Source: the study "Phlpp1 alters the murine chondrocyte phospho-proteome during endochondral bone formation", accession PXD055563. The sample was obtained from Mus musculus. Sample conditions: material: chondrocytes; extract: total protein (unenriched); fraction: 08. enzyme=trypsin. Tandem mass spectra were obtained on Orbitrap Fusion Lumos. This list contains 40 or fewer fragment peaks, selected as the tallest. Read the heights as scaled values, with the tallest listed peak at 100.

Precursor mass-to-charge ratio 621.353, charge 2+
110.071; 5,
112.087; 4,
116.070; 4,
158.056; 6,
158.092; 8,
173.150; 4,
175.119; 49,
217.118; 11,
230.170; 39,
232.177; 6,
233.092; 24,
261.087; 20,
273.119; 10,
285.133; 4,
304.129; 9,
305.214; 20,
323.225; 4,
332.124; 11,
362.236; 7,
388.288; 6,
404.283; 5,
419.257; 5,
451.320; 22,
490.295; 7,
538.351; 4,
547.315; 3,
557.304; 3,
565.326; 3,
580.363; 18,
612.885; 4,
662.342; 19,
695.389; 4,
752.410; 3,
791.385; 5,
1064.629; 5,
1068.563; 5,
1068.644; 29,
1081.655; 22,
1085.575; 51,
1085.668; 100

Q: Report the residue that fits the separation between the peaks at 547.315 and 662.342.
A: For a gap of 115.027, the match is asparagine (N) with deamidation, with residue mass 115.027.

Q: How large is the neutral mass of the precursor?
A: It comes to 1240.691 Da, via (m/z − 1.00728) × 2.

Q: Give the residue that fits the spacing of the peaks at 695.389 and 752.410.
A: The gap comes to 57.021. The residue that fits is glycine (G), residue mass 57.021.

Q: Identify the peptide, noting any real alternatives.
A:
1) [TMTpro]-GGAGN[Deamidated]EK[TMTpro] | 99%

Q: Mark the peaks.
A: 451.320 (y(1)+) | 580.363 (y(2)+) | 695.389 (y(3)+) | 752.410 (y(4)+) | 362.236 (b(1)+) | 419.257 (b(2)+) | 490.295 (b(3)+) | 547.315 (b(4)+) | 662.342 (b(5)+) | 791.385 (b(6)+) | 305.214 (cleaved tag)

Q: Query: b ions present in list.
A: b1, b2, b3, b4, b5 and b6.